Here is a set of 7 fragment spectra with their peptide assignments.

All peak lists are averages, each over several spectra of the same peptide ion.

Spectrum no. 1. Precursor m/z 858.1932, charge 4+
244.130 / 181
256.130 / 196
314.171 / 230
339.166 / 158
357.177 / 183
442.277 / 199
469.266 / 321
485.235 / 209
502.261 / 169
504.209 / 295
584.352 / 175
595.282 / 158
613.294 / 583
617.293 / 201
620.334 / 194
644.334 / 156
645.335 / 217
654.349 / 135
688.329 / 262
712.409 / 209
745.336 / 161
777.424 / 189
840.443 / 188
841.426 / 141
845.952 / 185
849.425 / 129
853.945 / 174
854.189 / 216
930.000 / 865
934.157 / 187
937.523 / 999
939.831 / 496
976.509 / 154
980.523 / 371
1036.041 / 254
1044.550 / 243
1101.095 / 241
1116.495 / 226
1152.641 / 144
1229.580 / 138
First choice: PASTQQPYQDLLQTPAHTTAQSKPQQAAPVAR
How sure: 0.99
Alternative assignments: none found
Chemical formula: C148H237N45O49; Matched intensity: 73%; Order taken from the database: P1-S3, P7-D10, P15-A16, T18-Q21, S22-K23, P24-Q25, P29-R32
Annotated peaks:
mz,ion
256.130,b3
339.166,b4-H2O
357.177,b4
442.277,y4
469.266,y9++
485.235,b5
504.209,int(PYQD)
584.352,y6
595.282,b6-H2O
613.294,b6
617.293,int(PYQDL)
620.334,y18+++
712.409,y7
777.424,y15++
845.952,y16++
930.000,y18++
937.523,y9
939.831,y26+++
980.523,y19++
1036.041,y20-NH3++
1044.550,y20++
1101.095,y21++
1116.495,b10
1152.641,y11
1229.580,b11

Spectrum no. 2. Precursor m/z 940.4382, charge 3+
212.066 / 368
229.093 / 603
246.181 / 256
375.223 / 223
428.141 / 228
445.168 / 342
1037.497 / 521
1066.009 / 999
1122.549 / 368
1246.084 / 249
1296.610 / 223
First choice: NNTDMLGPGEDDTGRTTAEIIQDEVK
How sure: 0.90
Alternative assignments: none found
Chemical formula: C114H187N33O48S; Matched intensity: 89%; Protein: ABC transporter ATP-binding protein ModF (modF, P31060); Order taken from the database: T3-D4, P8-D23, V25-K26
Annotated peaks:
mz,ion
212.066,b2-NH3
229.093,b2
246.181,y2
375.223,y3
428.141,b4-NH3
445.168,b4
1037.497,y19++
1066.009,y20++
1122.549,y21++

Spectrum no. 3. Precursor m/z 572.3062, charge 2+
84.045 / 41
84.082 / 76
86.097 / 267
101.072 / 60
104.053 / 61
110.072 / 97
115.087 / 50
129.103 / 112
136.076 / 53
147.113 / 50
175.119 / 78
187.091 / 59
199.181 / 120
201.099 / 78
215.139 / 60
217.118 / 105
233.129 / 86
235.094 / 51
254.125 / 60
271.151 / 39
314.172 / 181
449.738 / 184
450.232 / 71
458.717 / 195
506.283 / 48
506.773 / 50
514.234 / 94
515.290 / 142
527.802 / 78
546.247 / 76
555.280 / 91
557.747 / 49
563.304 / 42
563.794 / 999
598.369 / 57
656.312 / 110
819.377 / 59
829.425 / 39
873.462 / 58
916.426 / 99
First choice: NRSGMPVRLN
How sure: 0.99
Alternative assignments: none found
Chemical formula: C46H82N18O14S; Matched intensity: 50%; Protein: Probable L,D-transpeptidase YbiS (ybiS, P0AAX8); Order taken from the database: S3-M5, P6-R8
Annotated peaks:
mz,ion
86.097,Imm-L/I
104.053,Imm-M
254.125,b2-NH3
271.151,b2
449.738,b8++
450.232,b8++ 13C
506.283,b9++
506.773,y9-NH3++
515.290,y9++
546.247,b5
563.304,p-H2O++
563.794,p-NH3++
598.369,y5
873.462,y8

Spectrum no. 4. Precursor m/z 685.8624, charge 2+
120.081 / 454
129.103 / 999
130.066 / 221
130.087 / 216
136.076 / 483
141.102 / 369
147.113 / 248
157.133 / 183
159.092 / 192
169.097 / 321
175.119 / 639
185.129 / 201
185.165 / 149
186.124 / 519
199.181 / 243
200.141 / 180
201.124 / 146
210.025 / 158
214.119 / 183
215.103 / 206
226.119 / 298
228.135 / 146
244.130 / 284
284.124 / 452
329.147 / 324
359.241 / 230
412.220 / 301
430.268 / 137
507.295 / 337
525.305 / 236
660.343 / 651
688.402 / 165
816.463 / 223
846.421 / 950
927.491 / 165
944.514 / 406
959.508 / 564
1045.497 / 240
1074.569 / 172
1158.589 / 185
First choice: PADKLWGAQTQR
How sure: 0.99
Alternative assignments: none found
Chemical formula: C60H95N19O18; Matched intensity: 39%; Protein: Fumarate hydratase class II (fumC, P05042); Order taken from the database: P1-A2, G7-Q11
Annotated peaks:
mz,ion
141.102,a2
159.092,Imm-W
169.097,b2
175.119,y1
284.124,b3
412.220,b4
507.295,b5-H2O
525.305,b5
660.343,y6
846.421,y7
959.508,y8

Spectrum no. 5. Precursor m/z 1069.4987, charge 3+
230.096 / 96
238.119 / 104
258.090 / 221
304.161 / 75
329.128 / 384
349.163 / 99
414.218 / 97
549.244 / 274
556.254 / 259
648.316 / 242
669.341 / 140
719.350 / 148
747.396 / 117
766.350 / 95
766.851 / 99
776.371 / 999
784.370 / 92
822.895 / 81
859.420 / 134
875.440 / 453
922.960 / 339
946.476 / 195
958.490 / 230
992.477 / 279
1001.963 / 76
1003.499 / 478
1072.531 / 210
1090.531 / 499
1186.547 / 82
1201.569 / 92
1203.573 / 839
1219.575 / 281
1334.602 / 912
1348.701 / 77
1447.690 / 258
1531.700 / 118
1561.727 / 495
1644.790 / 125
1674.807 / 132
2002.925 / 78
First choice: NPHPNWIVGGMPC(+57.02)AIN(+0.98)IDESGAVGAVNMER
How sure: 0.99
Alternative assignments: none found
Chemical formula: C136H212N40O44S3; Matched intensity: 78%; Protein: Hydrogenase-1 large chain (hyaB, P0ACD8); Order taken from the database: N1-H3, P4-I7, P12-A14, N27-M28, E29-R30
Annotated peaks:
mz,ion
230.096,int(PC(+57.02)-CO)
258.090,int(PC(+57.02))
304.161,y2
329.128,int(PC(+57.02)A)
349.163,b3
414.218,int(NWI)
549.244,y4
648.316,y5
719.350,y6
766.350,b14++
766.851,b14++ 13C
776.371,y7
822.895,b15++
859.420,b7
875.440,y8
946.476,y9
958.490,b8
1003.499,y10
1072.531,b10
1090.531,y11
1186.547,b11-NH3
1201.569,y12-H2O
1203.573,b11
1219.575,y12
1334.602,y13
1447.690,y14
1531.700,b14
1644.790,b15

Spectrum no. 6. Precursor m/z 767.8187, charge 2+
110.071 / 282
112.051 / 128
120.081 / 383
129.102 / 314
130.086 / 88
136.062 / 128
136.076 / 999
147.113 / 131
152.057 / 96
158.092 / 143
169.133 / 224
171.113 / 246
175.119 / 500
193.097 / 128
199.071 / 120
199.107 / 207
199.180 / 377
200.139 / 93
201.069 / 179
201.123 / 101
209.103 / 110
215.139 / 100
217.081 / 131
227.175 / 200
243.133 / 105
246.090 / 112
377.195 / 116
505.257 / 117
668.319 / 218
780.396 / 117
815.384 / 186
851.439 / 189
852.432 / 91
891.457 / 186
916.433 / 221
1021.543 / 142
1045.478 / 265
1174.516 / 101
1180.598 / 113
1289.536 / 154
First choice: MNN(+0.98)EETFYQAMR
How sure: 0.98
Alternative assignments: none found
Chemical formula: C64H95N17O23S2; Matched intensity: 45%; Protein: Hydrogenase-1 small chain (hyaA, P69739); Order taken from the database: M1-N2, A10-M11
Annotated peaks:
mz,ion
120.081,Imm-F
136.076,Imm-Y
158.092,y1-NH3
175.119,y1
246.090,b2
377.195,y3
505.257,y4
668.319,y5
815.384,y6
916.433,y7
1045.478,y8
1174.516,y9
1289.536,y10

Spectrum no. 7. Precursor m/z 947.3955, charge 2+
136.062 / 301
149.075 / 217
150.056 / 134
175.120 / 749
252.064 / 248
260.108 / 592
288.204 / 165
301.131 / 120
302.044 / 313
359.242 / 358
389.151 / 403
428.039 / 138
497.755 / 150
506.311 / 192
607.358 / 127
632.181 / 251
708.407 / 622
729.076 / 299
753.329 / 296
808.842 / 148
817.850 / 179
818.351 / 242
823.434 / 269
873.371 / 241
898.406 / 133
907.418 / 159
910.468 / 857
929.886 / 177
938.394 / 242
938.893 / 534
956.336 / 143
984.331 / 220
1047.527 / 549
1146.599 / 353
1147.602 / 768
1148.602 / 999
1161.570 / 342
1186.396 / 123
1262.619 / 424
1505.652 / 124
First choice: MQEY(+79.97)TNHSDTTFALR
How sure: 0.99
Alternative assignments: none found
Chemical formula: C77H117N22O30PS; Matched intensity: 66%; Protein: Iron(3+)-hydroxamate import ATP-binding protein FhuC (fhuC, P07821); Order taken from the database: M1-Q2
Annotated peaks:
mz,ion
175.120,y1
260.108,b2
288.204,y2
359.242,y3
389.151,b3
506.311,y4
607.358,y5
632.181,b4
708.407,y6
753.329,y12++
808.842,y13-H2O++
817.850,y13++
818.351,y13++ 13C
823.434,y7
873.371,y14-NH3++
898.406,p-H3PO4++
910.468,y8
938.394,p-H2O++
938.893,p-NH3++
956.336,a7
984.331,b7
1047.527,y9
1161.570,y10
1186.396,b9
1262.619,y11
1505.652,y12

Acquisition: The sample derives from Escherichia coli. Note that fragmentation was by HCD.